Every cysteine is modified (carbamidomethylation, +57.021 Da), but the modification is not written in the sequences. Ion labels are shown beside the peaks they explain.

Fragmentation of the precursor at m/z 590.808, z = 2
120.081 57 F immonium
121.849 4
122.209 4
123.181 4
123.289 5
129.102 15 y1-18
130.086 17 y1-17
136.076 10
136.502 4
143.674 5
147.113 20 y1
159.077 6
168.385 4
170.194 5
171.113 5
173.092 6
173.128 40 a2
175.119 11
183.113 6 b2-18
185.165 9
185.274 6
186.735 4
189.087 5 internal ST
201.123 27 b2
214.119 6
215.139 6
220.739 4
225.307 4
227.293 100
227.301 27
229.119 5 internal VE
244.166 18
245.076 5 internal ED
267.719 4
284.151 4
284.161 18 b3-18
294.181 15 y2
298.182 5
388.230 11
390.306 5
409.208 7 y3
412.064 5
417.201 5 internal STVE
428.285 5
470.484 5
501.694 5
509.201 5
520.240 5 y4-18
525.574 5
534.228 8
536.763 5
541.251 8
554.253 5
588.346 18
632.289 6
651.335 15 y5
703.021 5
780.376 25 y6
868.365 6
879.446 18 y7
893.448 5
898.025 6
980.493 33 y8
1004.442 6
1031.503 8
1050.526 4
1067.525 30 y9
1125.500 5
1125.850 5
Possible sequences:
1. ISTVELEDFK | 0.99
Chemical formula: C53H85N11O19; Intensity explained: 47%; Protein match: Asporin (ASPN, Q9BXN1); Position in protein: 253-262; Protein's organism: Homo sapiens; Neutral mass: 1179.601 Da

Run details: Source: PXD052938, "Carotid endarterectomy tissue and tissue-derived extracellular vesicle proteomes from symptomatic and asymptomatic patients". This one is from Homo sapiens. The digestion used trypsin. Mass spectrometer: Orbitrap Exploris 480. Fragmentation method: HCD.